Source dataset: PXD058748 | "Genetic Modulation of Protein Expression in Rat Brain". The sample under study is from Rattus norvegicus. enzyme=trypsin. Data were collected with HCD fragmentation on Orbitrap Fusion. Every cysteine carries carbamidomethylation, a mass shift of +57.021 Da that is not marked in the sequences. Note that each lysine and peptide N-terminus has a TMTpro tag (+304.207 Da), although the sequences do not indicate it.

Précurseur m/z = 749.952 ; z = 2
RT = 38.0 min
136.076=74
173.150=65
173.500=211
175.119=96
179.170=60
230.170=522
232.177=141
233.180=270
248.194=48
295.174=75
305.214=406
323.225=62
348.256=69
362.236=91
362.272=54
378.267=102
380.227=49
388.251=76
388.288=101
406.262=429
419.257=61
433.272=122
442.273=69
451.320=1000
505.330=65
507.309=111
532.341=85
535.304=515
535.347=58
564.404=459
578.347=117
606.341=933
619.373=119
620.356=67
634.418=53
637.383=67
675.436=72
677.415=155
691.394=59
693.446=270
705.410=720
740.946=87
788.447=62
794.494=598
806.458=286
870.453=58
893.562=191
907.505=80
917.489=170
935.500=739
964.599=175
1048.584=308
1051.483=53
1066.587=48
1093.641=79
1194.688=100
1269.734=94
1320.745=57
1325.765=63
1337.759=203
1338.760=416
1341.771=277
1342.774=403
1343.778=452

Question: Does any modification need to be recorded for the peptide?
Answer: No, none to report.

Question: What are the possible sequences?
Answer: TEAVTEIK - very high, 99%

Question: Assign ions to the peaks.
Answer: 305.214 intact tag, 378.267 a1, 406.262 b1, 451.320 y1, 507.309 a2, 535.304 b2, 564.404 y2, 578.347 a3, 606.341 b3, 675.436 y3-H2O, 677.415 a4, 693.446 y3, 705.410 b4, 740.946 p-H2O^2, 788.447 b5-H2O, 794.494 y4, 806.458 b5, 893.562 y5, 907.505 a6, 917.489 b6-H2O, 935.500 b6, 964.599 y6, 1048.584 b7, 1093.641 y7